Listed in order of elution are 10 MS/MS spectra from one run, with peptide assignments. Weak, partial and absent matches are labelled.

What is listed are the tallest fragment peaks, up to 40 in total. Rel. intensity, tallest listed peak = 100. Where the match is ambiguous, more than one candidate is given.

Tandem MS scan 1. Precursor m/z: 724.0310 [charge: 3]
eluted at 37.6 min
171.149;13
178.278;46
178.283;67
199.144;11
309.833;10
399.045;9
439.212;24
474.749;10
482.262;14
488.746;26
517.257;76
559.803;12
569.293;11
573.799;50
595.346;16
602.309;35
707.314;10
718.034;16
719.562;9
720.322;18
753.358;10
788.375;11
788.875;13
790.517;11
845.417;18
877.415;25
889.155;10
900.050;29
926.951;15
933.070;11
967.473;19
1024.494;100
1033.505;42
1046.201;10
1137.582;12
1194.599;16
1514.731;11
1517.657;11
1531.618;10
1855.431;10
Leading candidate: TIHHSSVDVGIGDDAALYTAK (0.90)
Bond coverage: 7 of 20
Assignments: y4+ (482.262) | y5+ (595.346) | y9+ (967.473) | y10+ (1024.494) | y11+ (1137.582) | y11++ (569.293) | y12+ (1194.599) | b8+ (877.415) | b8++ (439.212) | b9++ (488.746) | b10+ (1033.505) | b10++ (517.257) | b11++ (573.799) | b12++ (602.309) | b16++ (788.375) | p-H2O+++ (718.034) | b16++ isotope (788.875)

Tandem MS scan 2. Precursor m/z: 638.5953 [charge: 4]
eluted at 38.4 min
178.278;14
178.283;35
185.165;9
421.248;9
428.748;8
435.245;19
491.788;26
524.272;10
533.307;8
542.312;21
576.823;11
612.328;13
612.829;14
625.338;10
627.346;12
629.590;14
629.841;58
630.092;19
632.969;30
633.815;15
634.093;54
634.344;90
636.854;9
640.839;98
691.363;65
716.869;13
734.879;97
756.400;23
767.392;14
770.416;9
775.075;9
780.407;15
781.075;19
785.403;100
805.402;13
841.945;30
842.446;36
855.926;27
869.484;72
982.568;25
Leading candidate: VLSRNEGILTSTGAVRATTGAYTGR (0.90)
Bond coverage: 8 of 24
Assignments: y12++ (612.328) | y13++ (640.839) | y14++ (691.363) | y15++ (734.879) | y16++ (785.403) | y17++ (841.945) | y23+++ (780.407) | b7+ (756.400) | b8+ (869.484) | b8++ (435.245) | b9+ (982.568) | b9++ (491.788) | b10++ (542.312) | b10-H2O++ (533.307) | b11-H2O++ (576.823) | b12-H2O++ (627.346) | a2+ (185.165) | p-H2O++++ (634.093) | p-NH3++++ (634.344) | y12++ isotope (612.829) | y17++ isotope (842.446)

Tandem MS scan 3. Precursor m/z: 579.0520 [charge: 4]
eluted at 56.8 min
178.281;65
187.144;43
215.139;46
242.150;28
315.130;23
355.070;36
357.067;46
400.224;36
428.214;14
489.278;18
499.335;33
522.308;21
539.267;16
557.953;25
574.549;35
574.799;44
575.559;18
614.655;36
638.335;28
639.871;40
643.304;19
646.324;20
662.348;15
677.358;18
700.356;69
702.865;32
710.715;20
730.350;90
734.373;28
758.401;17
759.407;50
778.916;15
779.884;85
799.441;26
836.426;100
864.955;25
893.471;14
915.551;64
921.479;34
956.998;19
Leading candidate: LTDAAGILVC[+71.0371]DFHNC[+71.0371]VPVKR (0.90)
Assignments: y4+ (499.335) | y11++ (730.350) | y12++ (779.884) | y13++ (836.426) | y13+++ (557.953) | y15++ (921.479) | y15+++ (614.655) | y16++ (956.998) | y16+++ (638.335) | y18+++ (700.356) | b2+ (215.139) | a2+ (187.144) | p-H2O++++ (574.549) | p-NH3++++ (574.799) | internal AGI (242.150) | internal DAAG (315.130)

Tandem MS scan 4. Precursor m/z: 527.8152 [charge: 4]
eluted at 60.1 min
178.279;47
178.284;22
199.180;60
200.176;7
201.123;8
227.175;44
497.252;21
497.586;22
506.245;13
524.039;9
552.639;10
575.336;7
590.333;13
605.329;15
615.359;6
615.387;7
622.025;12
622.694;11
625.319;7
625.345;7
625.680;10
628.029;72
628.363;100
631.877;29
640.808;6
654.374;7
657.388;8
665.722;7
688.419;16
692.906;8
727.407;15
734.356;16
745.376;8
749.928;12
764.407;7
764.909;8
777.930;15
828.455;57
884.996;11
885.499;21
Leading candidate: IIILTTFARPGYFQRAIK (0.90)
Bond coverage: 6 of 17
Assignments: y12++ (727.407) | y13++ (777.930) | y14++ (828.455) | y14+++ (552.639) | y15++ (884.996) | y15+++ (590.333) | y16+++ (628.029) | y17+++ (665.722) | b2+ (227.175) | a2+ (199.180) | y16+++ isotope (628.363) | y15++ isotope (885.499)

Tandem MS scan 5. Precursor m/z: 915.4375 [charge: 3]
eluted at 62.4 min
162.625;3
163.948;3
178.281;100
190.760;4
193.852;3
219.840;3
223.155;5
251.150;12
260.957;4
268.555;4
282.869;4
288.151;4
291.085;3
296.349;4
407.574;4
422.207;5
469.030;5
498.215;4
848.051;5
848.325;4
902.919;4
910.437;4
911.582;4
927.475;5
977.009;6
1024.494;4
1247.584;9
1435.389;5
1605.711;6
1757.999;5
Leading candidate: HLITAVETFQPTHVVC[+71.0371]C[+71.0371]WDMGSK (0.60) or another sequence or form (0.40)
Assignments: y4+ (422.207) | y21++ (1247.584) | b2+ (251.150) | a2+ (223.155)

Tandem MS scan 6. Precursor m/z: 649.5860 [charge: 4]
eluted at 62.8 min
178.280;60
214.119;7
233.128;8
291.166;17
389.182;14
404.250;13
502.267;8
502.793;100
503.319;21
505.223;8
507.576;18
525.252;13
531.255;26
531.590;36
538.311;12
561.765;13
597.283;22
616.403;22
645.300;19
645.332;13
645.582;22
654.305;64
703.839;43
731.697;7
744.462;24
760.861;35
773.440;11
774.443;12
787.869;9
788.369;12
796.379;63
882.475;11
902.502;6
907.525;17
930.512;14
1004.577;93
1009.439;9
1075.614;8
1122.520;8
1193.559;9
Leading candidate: EYHLHDVDIANVNAPYQIVISGK (0.99)
Bond coverage: 13 of 22
Assignments: y3+ (291.166) | y4+ (404.250) | y5+ (503.319) | y6+ (616.403) | y7+ (744.462) | y8+ (907.525) | y9+ (1004.577) | y9++ (502.793) | y10+ (1075.614) | y10++ (538.311) | b8+ (1009.439) | b8++ (505.223) | b9+ (1122.520) | b9++ (561.765) | b10+ (1193.559) | b10++ (597.283) | b11++ (654.305) | b12++ (703.839) | b13++ (760.861) | b13+++ (507.576) | b14++ (796.379) | b14+++ (531.255) | b11-H2O++ (645.300) | b14-NH3++ (787.869) | p-NH3++++ (645.332) | internal NV (214.119) | internal PYQ (389.182) | internal PYQI (502.267) | b14+++ isotope (531.590) | p-NH3++++ isotope (645.582) | b14-NH3++ isotope (788.369)

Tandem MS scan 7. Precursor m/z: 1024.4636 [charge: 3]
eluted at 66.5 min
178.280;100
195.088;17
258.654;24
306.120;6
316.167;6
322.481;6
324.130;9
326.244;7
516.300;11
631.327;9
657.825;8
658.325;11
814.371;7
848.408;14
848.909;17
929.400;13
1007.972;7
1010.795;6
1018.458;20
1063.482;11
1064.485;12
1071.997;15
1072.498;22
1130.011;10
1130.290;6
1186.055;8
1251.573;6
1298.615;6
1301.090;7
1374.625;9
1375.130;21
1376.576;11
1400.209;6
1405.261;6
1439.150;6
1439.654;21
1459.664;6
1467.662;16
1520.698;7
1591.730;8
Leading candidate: HGEFTELDQGFDFYAPQTLEDDQGRR (0.90)
Bond coverage: 12 of 25
Assignments: y4+ (516.300) | y4++ (258.654) | y5+ (631.327) | y5++ (316.167) | y11++ (657.825) | y14++ (848.408) | y17++ (1007.972) | y18++ (1071.997) | y20++ (1186.055) | y22++ (1301.090) | y23++ (1374.625) | y24++ (1439.150) | y25++ (1467.662) | b2+ (195.088) | b3+ (324.130) | b7+ (814.371) | b8+ (929.400) | b12+ (1376.576) | y9-NH3+ (1072.498) | y18-NH3++ (1063.482) | b3-H2O+ (306.120) | p-H2O+++ (1018.458) | y11++ isotope (658.325) | y14++ isotope (848.909) | y23++ isotope (1375.130) | y24++ isotope (1439.654)

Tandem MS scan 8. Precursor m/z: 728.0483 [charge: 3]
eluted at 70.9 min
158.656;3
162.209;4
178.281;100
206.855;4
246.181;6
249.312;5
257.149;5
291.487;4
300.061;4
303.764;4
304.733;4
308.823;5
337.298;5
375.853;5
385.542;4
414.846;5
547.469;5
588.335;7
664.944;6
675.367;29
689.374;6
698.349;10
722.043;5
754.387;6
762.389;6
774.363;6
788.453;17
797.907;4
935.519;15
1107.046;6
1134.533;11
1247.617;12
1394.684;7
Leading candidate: KLGYIEADDELFISVQDVK (0.90)
Bond coverage: 6 of 18
Assignments: y2+ (246.181) | y5+ (588.335) | y6+ (675.367) | y7+ (788.453) | y8+ (935.519) | b10+ (1134.533) | b11+ (1247.617) | b12+ (1394.684) | b13++ (754.387) | b14++ (797.907) | p-H2O+++ (722.043)

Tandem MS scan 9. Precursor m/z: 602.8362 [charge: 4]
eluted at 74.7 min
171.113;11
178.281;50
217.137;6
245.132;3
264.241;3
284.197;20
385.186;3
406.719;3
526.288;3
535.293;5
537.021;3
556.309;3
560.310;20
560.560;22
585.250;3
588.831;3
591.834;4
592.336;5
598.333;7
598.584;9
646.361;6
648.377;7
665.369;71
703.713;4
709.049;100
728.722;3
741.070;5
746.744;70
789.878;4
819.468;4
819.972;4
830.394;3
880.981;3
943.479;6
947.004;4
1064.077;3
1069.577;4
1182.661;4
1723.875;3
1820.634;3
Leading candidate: GLLMGARGNSGVILSQLFRGFSK (0.90)
Bond coverage: 7 of 22
Assignments: y9+ (1069.577) | y9++ (535.293) | y10+ (1182.661) | y10++ (591.834) | y11++ (648.377) | y18+++ (646.361) | y19+++ (665.369) | y20+++ (709.049) | y21+++ (746.744) | y21++++ (560.310) | b2+ (171.113) | b3+ (284.197) | y9-H2O++ (526.288) | p-H2O++++ (598.333) | p-NH3++++ (598.584) | internal LM-CO (217.137) | internal LM (245.132) | y21++++ isotope (560.560) | y10++ isotope (592.336)

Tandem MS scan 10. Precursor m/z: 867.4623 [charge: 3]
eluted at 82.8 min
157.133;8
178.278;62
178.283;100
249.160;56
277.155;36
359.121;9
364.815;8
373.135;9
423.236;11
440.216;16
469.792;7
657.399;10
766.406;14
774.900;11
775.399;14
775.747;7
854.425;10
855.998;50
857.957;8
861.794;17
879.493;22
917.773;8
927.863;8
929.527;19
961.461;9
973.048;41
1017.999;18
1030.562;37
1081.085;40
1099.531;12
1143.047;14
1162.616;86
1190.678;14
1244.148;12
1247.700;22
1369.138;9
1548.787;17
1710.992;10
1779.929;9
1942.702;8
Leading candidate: IYYTDSFPGIILDQLGFKRPEK (0.90)
Bond coverage: 8 of 21
Assignments: y5+ (657.399) | y15+ (1710.992) | y15++ (855.998) | y16++ (929.527) | y17++ (973.048) | y18++ (1030.562) | y19++ (1081.085) | y20++ (1162.616) | y21++ (1244.148) | b2+ (277.155) | b3+ (440.216) | a2+ (249.160) | p-NH3+++ (861.794)

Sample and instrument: Derived from Bacillus subtilis subsp. subtilis str. 168. In-cell crosslinking mass spectrometry with the cleavable crosslinker DSSO was used to map protein-protein interactions in Bacillus subtilis. For this dataset the soluble proteome of crosslinked cells was separated by protein size exclusion chromatography into pools, each digested, with crosslinked peptides enriched and fractionated by cation exchange and peptide size exclusion chromatography before LC-MS; results were used to validate AlphaFold-Multimer models. Digested with trypsin. For these measurements the instrument was Orbitrap Fusion Lumos.